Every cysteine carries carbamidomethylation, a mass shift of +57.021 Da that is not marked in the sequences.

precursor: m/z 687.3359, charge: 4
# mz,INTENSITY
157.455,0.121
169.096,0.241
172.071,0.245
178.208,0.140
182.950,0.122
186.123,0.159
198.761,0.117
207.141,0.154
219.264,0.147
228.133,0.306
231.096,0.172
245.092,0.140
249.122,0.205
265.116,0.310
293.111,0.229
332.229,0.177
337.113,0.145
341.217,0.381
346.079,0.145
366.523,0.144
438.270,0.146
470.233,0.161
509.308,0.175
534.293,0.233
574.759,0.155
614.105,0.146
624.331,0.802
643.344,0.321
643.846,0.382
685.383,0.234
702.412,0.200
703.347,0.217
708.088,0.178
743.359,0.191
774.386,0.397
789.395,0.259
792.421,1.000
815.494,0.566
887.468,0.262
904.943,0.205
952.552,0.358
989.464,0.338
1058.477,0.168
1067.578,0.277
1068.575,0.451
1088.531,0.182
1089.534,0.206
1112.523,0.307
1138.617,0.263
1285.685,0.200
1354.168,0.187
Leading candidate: APLNLDPAM[Oxidation]TEYEFAN[Deamidated]HIQELGKK
Match probability: 95%
Not ruled out: none close
PTMs: oxidation on M9 and deamidation on N16 | Formula: C122H188N30O40S | Error: -6.4 ppm | Matched intensity: 57% | Bonds covered: 12 of 23 | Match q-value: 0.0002 | Protein match: Glycine dehydrogenase (decarboxylating) (gcvP, A5FMT0) | Residues: 46-69 | Taxon: Flavobacterium johnsoniae | Residues whose order the peaks leave open: A1-P2, L3-L5, P7-A8, M9-E11, Y12-E13, Q19-L21, G22-K24
Identified fragments:
* 792.421 = b8
* 624.331 = b6
* 815.494 = y7
* 643.846 = y11++ isotope
* 341.217 = internal-LNL
* 952.552 = y8
* 643.344 = y11++
* 265.116 = internal-EY-CO
* 228.133 = internal-LN
* 1067.578 = y9
* 1138.617 = y10
* 789.395 = y13++
* 169.096 = b2
* 685.383 = y6-NH3
* 534.293 = y9++
* 293.111 = internal-EY
* 702.412 = y6
* 1285.685 = y11
* 332.229 = y3
* 509.308 = b5
* 231.096 = internal-TE
* 186.123 = internal-GK
* 438.270 = internal-PLNL

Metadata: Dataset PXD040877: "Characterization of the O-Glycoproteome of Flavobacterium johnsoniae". The material is from Flavobacterium johnsoniae UW101. Recorded for this sample: strain: UW101; material: soluble fraction; extract: SDS-PAGE gel bands, trypsin digest. Enzyme: trypsin. Which instrument? Orbitrap Fusion Lumos.